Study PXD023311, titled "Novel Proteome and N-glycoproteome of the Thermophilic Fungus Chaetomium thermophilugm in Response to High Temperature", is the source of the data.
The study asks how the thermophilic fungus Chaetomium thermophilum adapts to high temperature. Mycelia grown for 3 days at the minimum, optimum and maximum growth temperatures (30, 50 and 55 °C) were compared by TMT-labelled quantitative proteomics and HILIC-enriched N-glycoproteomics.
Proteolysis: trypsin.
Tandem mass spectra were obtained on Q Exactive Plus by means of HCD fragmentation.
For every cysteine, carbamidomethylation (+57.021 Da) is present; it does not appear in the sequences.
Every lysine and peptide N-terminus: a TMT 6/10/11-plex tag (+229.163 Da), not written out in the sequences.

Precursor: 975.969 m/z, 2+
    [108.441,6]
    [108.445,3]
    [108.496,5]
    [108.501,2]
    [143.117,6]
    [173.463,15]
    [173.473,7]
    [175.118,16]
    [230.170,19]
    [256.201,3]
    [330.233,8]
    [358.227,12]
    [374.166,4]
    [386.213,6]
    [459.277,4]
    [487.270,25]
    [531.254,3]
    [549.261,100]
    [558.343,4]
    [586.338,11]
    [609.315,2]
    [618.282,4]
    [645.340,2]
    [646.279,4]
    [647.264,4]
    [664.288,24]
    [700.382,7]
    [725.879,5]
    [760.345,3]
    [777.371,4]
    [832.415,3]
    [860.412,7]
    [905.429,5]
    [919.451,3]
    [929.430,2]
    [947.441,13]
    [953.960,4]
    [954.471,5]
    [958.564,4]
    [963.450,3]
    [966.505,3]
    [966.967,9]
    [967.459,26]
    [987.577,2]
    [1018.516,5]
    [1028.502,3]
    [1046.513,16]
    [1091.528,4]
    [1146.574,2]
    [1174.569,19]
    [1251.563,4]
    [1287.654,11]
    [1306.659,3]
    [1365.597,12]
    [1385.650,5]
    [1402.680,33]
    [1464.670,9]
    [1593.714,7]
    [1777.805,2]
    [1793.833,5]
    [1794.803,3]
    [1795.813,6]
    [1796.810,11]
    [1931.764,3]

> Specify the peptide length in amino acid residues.
It contains 15 residues.

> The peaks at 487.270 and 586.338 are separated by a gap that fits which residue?
The step is 99.068; valine (V) has residue mass 99.068 and matches it.

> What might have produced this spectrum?
QEVNCSVQLN[+0.9840]GTSER
Est. probability: 99%

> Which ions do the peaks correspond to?
m/z 549.261: y5
m/z 1402.680: b10
m/z 967.459: precursor-NH3++
m/z 487.270: b2
m/z 664.288: y6
m/z 230.170: tag ion
m/z 1174.569: b8
m/z 175.118: y1
m/z 1046.513: b7
m/z 947.441: b6
m/z 358.227: b1
m/z 1365.597: y12
m/z 586.338: b3
m/z 1287.654: b9
m/z 966.967: precursor-H2O++
m/z 1464.670: y13
m/z 330.233: a1
m/z 700.382: b4
m/z 860.412: b5
m/z 1593.714: y14
m/z 1385.650: b10-NH3
m/z 1018.516: a7
m/z 905.429: y8
m/z 1251.563: y11
m/z 647.264: y6-NH3
m/z 558.343: a3
m/z 1091.528: y10
m/z 646.279: y6-H2O
m/z 459.277: a2
m/z 374.166: y3-NH3
m/z 777.371: y7
m/z 832.415: a5
m/z 1028.502: b7-H2O
m/z 531.254: y5-H2O
m/z 919.451: a6
m/z 760.345: y7-NH3
m/z 1146.574: a8
m/z 929.430: b6-H2O

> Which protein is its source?
Amine oxidase (CTHT_0016800, G0S2D0, Chaetomium thermophilum), residues 678 to 692.

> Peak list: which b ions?
b1, b2, b3, b4, b5, b6, b7, b8, b9 and b10.

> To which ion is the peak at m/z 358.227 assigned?
The ion observed at m/z 358.227 is b1. It represents the first residue (Q), charge 1+.